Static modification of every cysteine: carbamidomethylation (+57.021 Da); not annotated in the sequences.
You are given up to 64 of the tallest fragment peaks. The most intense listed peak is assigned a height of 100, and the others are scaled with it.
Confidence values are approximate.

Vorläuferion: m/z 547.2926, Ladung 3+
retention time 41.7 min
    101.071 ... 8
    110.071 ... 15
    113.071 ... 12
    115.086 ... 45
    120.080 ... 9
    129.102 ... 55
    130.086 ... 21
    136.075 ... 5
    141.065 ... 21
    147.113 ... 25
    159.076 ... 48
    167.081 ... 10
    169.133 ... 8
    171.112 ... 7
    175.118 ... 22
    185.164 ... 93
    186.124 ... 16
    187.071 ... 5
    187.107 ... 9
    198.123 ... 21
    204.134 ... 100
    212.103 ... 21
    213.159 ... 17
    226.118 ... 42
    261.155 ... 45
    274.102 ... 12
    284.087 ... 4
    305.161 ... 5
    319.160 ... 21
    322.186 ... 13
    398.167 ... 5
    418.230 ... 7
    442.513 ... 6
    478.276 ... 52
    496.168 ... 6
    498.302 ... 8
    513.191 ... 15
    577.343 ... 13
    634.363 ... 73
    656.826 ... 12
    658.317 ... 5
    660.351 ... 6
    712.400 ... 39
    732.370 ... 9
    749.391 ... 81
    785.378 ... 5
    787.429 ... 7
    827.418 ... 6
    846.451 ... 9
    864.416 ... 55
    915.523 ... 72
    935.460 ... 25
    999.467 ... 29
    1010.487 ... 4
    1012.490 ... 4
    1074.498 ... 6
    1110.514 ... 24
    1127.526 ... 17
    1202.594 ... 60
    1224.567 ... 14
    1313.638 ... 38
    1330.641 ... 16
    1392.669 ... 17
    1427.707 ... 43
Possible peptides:
- IVPQGDDVRIEVDGK (prob. 99%)
Elemental formula: C70H118N20O25 | Calculated mass: 1638.8577 Da | Bond coverage: 9 of 14 | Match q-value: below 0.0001 | Measured neutral mass: 1638.856 Da | Order not shown by the fragments: I1-V2, G5-D7, V8-R9, I10-E11
Ion assignments:
    101.071 ... 8 Imm-Q
    110.071 ... 15 ?
    113.071 ... 12 ?
    115.086 ... 45 ?
    120.080 ... 9 ?
    129.102 ... 55 y1-H2O+
    130.086 ... 21 y1-NH3+
    136.075 ... 5 ?
    141.065 ... 21 ?
    147.113 ... 25 y1+
    159.076 ... 48 ?
    167.081 ... 10 ?
    169.133 ... 8 ?
    171.112 ... 7 ?
    175.118 ... 22 ?
    185.164 ... 93 a2+
    186.124 ... 16 y2-H2O+
    187.071 ... 5 ?
    187.107 ... 9 y2-NH3+
    198.123 ... 21 ?
    204.134 ... 100 y2+
    212.103 ... 21 ?
    213.159 ... 17 b2+
    226.118 ... 42 ?
    261.155 ... 45 ?
    274.102 ... 12 ?
    284.087 ... 4 ?
    305.161 ... 5 ?
    319.160 ... 21 y3+
    322.186 ... 13 ?
    398.167 ... 5 internal PQGD
    418.230 ... 7 y4+
    442.513 ... 6 ?
    478.276 ... 52 ?
    496.168 ... 6 ?
    498.302 ... 8 internal VRIE
    513.191 ... 15 internal PQGDD
    577.343 ... 13 ?
    634.363 ... 73 ?
    656.826 ... 12 y12-H2O++
    658.317 ... 5 ?
    660.351 ... 6 y6+
    712.400 ... 39 ?
    732.370 ... 9 ?
    749.391 ... 81 ?
    785.378 ... 5 ?
    787.429 ... 7 ?
    827.418 ... 6 ?
    846.451 ... 9 ?
    864.416 ... 55 ?
    915.523 ... 72 y8+
    935.460 ... 25 ?
    999.467 ... 29 ?
    1010.487 ... 4 ?
    1012.490 ... 4 ?
    1074.498 ... 6 ?
    1110.514 ... 24 ?
    1127.526 ... 17 ?
    1202.594 ... 60 y11+
    1224.567 ... 14 ?
    1313.638 ... 38 y12-NH3+
    1330.641 ... 16 y12+
    1392.669 ... 17 ?
    1427.707 ... 43 y13+

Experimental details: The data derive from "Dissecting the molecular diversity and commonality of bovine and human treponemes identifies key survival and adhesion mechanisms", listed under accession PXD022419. Experimental condition: material: cell pellet. The proteins were cleaved with trypsin. The instrument in this experiment was Q Exactive.